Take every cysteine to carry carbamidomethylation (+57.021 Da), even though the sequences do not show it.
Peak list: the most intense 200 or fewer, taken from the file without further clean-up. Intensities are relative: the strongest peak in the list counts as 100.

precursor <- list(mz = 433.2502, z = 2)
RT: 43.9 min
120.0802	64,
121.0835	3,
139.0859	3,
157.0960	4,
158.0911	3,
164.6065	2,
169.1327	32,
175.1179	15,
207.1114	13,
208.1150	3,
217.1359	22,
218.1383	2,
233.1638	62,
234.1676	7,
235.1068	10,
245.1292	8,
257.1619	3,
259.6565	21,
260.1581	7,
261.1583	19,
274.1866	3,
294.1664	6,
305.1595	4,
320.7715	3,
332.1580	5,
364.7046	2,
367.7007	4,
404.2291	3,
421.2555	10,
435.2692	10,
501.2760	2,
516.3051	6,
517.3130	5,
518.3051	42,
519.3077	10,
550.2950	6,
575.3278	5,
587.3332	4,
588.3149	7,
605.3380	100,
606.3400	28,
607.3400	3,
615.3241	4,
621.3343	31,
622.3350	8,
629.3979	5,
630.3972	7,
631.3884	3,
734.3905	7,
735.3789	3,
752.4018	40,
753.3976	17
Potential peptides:
  LFSPFVR, 99%
PTMs: none | Molecular formula: C43H64N10O9 | Mass error: +0.1 ppm | Protein's organism: Caenorhabditis elegans | Stretches of unproven order: none
Fragment matches:
ion	m/z
imm. F	120.0802
imm. F 13C	121.0835
y1-NH3	158.0911
y1	175.1179
internal FS-CO	207.1114
internal FS-CO 13C	208.1150
a2	233.1638
a2 13C	234.1676
internal FS	235.1068
internal PF	245.1292
y2-NH3	257.1619
y4²⁺	259.6565
y4²⁺ 13C	260.1581
b2	261.1583
y2	274.1866
y5-H2O²⁺	294.1664
internal FSP	332.1580
y6-H2O²⁺	367.7007
y3-NH3	404.2291
y3	421.2555
y4-NH3	501.2760
y4	518.3051
y4 13C	519.3077
y5-NH3	588.3149
y5	605.3380
y5 13C	606.3400
y5 13C2	607.3400
y6-H2O	734.3905
y6-NH3	735.3789
y6	752.4018

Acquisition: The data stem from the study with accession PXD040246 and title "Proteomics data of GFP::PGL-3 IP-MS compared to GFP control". The sample analysed here came from Caenorhabditis elegans. The sample: material: embryos; treatment: heat stress (26 °C); extract: GFP-Trap immunoprecipitation. The proteins were cleaved with trypsin. Instrument: Orbitrap Exploris 480, HCD.